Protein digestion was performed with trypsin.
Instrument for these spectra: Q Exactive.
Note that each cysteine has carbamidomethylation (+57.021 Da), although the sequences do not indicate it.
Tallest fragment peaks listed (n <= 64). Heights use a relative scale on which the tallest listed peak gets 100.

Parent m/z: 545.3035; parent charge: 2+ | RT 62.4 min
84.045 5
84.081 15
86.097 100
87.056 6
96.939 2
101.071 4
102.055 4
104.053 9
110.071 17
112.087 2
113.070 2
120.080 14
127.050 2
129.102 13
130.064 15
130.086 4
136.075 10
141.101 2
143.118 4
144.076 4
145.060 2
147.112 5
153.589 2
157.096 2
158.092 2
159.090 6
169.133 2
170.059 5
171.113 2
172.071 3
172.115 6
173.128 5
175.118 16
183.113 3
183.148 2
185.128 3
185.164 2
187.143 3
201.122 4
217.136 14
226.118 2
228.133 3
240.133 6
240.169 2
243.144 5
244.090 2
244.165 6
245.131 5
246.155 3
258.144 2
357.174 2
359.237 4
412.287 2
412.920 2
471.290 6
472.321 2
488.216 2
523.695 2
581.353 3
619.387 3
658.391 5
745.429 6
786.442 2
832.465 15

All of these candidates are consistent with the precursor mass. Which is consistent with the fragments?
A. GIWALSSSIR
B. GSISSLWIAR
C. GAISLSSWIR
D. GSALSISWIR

B, which is GSISSLWIAR.

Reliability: firm, 98%
Fragment assignments: immonium L/I at 86.10; y1 at 175.12; y7 at 832.47; b3-H2O at 240.13; y6 at 745.43; immonium W at 159.09; int(SI-CO) at 173.13; y5 at 658.39; y3 at 359.24; int(SI) at 201.12; y2 at 246.16; int(IA) at 185.13; int(SI-H2O) at 183.11; y1-NH3 at 158.09; b3 at 258.14; b2-H2O at 127.05; immonium R-NH3 at 112.09; b2 at 145.06